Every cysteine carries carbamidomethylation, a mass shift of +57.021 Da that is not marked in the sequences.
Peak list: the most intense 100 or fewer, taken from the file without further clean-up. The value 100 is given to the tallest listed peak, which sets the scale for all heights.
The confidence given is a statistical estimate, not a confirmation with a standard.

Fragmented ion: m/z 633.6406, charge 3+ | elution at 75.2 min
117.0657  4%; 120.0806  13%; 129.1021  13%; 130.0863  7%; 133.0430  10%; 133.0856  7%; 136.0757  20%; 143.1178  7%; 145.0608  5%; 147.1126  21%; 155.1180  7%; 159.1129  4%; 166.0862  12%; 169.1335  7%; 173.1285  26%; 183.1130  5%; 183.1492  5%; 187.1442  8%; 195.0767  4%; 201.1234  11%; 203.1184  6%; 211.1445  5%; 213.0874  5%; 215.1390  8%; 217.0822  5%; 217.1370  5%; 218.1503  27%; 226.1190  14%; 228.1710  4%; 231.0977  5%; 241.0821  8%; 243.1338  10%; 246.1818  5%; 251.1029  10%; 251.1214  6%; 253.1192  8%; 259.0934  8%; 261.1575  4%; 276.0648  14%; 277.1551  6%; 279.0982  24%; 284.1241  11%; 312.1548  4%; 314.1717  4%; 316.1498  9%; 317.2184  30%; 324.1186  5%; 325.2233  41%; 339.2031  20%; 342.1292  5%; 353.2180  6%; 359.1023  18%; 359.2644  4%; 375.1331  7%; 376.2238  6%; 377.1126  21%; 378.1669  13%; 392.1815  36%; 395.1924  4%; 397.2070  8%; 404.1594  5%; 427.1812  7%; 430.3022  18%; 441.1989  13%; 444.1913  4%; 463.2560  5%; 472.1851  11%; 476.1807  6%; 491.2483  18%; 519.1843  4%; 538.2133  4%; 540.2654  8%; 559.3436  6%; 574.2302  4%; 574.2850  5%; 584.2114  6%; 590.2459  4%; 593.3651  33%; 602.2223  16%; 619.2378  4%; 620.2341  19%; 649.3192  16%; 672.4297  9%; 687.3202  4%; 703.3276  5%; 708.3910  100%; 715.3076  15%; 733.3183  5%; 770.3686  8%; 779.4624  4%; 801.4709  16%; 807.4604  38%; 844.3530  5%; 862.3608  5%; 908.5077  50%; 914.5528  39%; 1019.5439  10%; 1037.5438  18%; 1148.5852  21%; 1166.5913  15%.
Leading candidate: GSVCDTIEETVDYLVAK (confidence 99%)
Calculated mass: 1897.8979 Da; Error: +1.1 ppm; Share of listed intensity explained: 65%; Backbone bonds with an ion: 14 of 16; Peptide ends: one end was not made by the enzyme
Fragment annotation:
117.0657: a2+
129.1021: y1-H2O+
130.0863: y1-NH3+
133.0430: imm(C(cam))
136.0757: imm(Y)
145.0608: b2+
147.1126: y1+
159.1129: y3++
187.1442: internal TI-CO
201.1234: y2-NH3+
213.0874: internal ET-H2O
215.1390: internal TI
217.0822: internal DT
218.1503: y2+
226.1190: b3-H2O+
231.0977: internal ET
241.0821: internal EE-H2O
243.1338: internal IE
251.1029: internal DY-CO
259.0934: internal EE
276.0648: internal CD
277.1551: internal YL
279.0982: internal DY
316.1498: internal TVD
317.2184: y3+
359.1023: internal CDT-H2O
375.1331: internal VCD
376.2238: internal YLV
377.1126: internal CDT
378.1669: internal VDY
392.1815: internal DYL
404.1594: b4+
430.3022: y4+
476.1807: internal VCDT
491.2483: internal VDYL
519.1843: b5+
593.3651: y5+
602.2223: b6-H2O+
620.2341: b6+
708.3910: y6+
715.3076: b7-H2O+
733.3183: b7+
807.4604: y7+
844.3530: b8-H2O+
862.3608: b8+
908.5077: y8+
1019.5439: y9-H2O+
1037.5438: y9+
1148.5852: y10-H2O+
1166.5913: y10+

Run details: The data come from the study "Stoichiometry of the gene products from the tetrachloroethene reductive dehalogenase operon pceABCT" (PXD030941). The digesting enzyme was trypsin. MS instrument: Orbitrap Exploris 480.